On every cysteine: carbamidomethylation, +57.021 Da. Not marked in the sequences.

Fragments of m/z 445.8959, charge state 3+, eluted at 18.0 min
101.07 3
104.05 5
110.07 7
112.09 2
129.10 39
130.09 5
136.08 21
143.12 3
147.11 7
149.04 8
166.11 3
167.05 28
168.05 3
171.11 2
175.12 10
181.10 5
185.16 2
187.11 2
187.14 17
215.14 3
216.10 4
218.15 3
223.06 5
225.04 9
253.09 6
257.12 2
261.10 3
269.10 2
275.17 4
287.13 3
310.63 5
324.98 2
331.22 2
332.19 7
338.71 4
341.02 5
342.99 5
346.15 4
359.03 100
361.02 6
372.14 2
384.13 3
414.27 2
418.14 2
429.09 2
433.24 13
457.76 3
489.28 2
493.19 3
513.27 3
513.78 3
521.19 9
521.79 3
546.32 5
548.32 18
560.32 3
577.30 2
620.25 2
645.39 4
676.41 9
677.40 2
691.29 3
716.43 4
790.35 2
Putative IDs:
  MHDHVAVITGGAK, probability 0.99
Monoisotopic mass: 1334.6765 Da
Share of listed intensity explained: 31%
Bond coverage: 11 of 12
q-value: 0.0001
Protein: 3-oxoacyl-(Acyl-carrier-protein) reductase (fabG, A0A0K2GHN6)
Protein positions: 1-13
Organism: Nitrospira moscoviensis
Neutral mass: 1334.666 Da
Peak identities:
ion	m/z
y1	147.11
y2	218.15
y3	275.17
y4	332.19
y5	433.24
y6	546.32
y7	645.39
y8	716.43
b2	269.10
b3	384.13
b4	521.19
b4 2+	261.10
b5	620.25
b5 2+	310.63
b6	691.29
b6 2+	346.15
b7	790.35
y1-H2O	129.10
y1-NH3	130.09
a4	493.19
internal TGG	216.10
internal TGGA	287.13
imm M	104.05
imm H	110.07

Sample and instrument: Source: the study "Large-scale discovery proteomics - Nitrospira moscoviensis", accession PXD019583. Sample: Nitrospira moscoviensis. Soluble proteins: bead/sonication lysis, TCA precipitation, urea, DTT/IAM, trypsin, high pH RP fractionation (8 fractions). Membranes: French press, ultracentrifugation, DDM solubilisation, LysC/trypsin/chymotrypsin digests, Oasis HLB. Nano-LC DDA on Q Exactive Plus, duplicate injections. Conditions of this sample: run type: fraction series; strain: M-1; genome: NZ_CP011801.1; material: cells; medium: NOB mineral salts medium with nitrite; setting: membrane bioreactor, steady state; extract: soluble protein fraction, high pH reversed-phase fractionated; fraction: high pH fraction 4. The protease used was trypsin.